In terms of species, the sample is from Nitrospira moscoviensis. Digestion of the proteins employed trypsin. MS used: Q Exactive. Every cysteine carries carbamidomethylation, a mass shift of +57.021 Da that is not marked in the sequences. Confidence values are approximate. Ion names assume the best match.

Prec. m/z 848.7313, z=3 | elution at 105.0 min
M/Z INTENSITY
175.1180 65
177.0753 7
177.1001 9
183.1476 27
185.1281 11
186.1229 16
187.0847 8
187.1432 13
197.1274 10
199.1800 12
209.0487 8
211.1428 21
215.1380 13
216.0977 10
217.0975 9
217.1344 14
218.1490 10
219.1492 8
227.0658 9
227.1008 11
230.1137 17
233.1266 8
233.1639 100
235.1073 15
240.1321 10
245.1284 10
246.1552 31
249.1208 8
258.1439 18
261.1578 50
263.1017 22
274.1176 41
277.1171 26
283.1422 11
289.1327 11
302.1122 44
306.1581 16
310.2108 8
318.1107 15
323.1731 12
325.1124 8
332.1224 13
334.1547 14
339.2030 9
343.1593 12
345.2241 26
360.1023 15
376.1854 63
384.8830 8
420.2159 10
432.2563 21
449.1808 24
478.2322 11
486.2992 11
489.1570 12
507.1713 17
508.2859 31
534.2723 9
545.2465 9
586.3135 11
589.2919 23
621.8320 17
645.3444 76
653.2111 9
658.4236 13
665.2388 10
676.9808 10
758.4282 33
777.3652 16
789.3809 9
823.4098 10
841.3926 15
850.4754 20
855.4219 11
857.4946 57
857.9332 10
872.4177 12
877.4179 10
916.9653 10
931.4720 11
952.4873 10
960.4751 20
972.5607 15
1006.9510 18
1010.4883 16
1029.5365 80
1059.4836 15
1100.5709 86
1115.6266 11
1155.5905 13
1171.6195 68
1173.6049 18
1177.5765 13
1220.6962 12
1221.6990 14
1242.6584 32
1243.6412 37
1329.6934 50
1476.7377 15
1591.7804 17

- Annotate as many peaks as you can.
  233.1639: a(2)+ | 1100.5709: y(10)+ | 1029.5365: y(9)+ | 645.3444: y(5)+ | 1171.6195: y(11)+ | 175.1180: y(1)+ | 376.1854: b(3)+ | 857.4946: y(7)+ | 261.1578: b(2)+ | 1329.6934: y(13)+ | 302.1122: internal DW | 274.1176: internal DW-CO | 758.4282: y(6)+ | 1242.6584: y(12)+ | 246.1552: y(2)+ | 508.2859: y(4)+ | 277.1171: internal FE | 345.2241: y(3)+ | 449.1808: internal FDW | 263.1017: internal FD | 1591.7804: y(15)+ | 230.1137: internal SAA | 507.1713: internal FEDD | 621.8320: y(12)++ | 306.1581: internal WF-CO | 235.1073: internal FS | 1476.7377: y(14)+ | 360.1023: internal EDD | 334.1547: internal WF | 343.1593: internal AGDV | 323.1731: y(5)++ | 586.3135: y(11)++ | 217.0975: internal FS-H2O | 249.1208: internal FE-CO

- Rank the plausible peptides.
  1. IFDWFEDDFSAAAGDVLHYVAR (confident, 99%)

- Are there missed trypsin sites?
  There are none.

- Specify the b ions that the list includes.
  b2 and b3.

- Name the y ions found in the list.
  y1, y2, y3, y4, y5, y6, y7, y9, y10, y11, y12, y13, y14 and y15.